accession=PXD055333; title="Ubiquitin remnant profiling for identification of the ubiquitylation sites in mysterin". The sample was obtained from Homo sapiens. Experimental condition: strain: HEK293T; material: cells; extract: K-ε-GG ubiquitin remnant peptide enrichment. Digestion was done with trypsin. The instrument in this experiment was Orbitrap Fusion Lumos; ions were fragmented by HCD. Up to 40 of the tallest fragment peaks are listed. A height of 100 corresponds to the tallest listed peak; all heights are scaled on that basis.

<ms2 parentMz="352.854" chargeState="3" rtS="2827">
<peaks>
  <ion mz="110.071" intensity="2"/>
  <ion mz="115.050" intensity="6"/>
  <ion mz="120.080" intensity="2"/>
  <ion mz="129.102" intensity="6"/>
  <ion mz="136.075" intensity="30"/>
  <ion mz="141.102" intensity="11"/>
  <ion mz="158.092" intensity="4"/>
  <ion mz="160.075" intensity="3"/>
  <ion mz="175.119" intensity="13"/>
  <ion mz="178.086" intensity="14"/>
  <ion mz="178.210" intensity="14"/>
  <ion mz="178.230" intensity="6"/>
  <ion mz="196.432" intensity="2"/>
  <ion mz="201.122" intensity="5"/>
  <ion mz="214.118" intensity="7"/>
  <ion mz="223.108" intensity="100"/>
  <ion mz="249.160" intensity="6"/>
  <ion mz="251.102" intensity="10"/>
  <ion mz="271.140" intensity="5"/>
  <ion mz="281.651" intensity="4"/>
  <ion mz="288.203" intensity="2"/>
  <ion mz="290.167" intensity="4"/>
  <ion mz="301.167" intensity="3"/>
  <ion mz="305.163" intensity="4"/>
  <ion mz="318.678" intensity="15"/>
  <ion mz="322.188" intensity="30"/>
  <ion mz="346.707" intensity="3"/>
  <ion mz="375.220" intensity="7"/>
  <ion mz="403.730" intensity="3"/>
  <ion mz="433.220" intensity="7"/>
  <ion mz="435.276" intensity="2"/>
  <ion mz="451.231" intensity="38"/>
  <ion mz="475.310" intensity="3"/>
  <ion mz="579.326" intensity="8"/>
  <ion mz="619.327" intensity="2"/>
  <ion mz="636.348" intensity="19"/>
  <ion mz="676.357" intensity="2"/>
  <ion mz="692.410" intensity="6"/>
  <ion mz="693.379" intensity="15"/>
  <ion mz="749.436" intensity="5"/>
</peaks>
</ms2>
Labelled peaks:
  175.119 y1
  322.188 y2
  451.231 y3
  403.730 y5++
  251.102 b2
  158.092 y1-NH3
  305.163 y2-NH3
  433.220 y3-H2O
  223.108 a2
  120.080 imm. F
  136.075 imm. Y
Sequence: SYLK[GG]EFR (secure)
Modified residues: a diglycine remnant of ubiquitin on K4 | Chemical formula: C48H73N13O14 | Monoisotopic mass: 1055.5400 Da | Explained intensity: 56% | Bond coverage: 4 of 6 | Protein: Very-long-chain enoyl-CoA reductase (TECR, Q9NZ01) | Organism: Homo sapiens | Order not fixed by the main ion series: S1-Y2, L3-K4